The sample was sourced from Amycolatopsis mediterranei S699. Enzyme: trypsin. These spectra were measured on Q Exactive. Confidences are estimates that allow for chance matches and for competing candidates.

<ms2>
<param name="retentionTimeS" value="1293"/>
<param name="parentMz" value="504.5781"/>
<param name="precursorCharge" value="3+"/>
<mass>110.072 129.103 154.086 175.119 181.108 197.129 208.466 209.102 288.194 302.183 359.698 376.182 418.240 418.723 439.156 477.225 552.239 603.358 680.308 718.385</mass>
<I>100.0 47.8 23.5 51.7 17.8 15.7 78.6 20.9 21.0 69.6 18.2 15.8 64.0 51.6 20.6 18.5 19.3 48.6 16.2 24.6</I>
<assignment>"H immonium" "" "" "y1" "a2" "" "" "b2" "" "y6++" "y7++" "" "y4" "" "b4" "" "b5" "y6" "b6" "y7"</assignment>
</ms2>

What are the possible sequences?
HADDLQNDGKGSVR, probability 0.99